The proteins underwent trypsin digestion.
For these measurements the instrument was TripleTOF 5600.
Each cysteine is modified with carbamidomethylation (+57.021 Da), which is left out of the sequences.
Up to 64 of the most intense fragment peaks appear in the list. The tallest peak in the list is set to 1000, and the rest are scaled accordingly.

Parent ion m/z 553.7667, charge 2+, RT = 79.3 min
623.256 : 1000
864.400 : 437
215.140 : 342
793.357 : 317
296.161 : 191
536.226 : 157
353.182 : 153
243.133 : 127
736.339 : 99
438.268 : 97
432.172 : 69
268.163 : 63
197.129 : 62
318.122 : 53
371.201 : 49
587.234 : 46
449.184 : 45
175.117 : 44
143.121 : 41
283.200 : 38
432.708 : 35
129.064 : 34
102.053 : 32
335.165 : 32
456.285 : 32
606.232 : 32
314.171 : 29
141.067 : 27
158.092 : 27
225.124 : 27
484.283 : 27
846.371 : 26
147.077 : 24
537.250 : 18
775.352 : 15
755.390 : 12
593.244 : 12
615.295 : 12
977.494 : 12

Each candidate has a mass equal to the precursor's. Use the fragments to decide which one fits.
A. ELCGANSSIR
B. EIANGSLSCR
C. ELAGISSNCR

ELAGISSNCR, candidate C.

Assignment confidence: confident
Matched peaks: y1 (175.117) | y3 (449.184) | y4 (536.226) | y5 (623.256) | y6 (736.339) | y7 (793.357) | y8 (864.400) | y8^2 (432.708) | y9 (977.494) | b2 (243.133) | b3 (314.171) | b5 (484.283) | y1-17 (158.092) | y2-17 (318.122) | y3-17 (432.172) | y5-17 (606.232) | y7-18 (775.352) | b2-18 (225.124) | b3-18 (296.161) | b4-18 (353.182) | a1 (102.053) | a2 (215.140) | a5 (456.285) | int(AG) (129.064)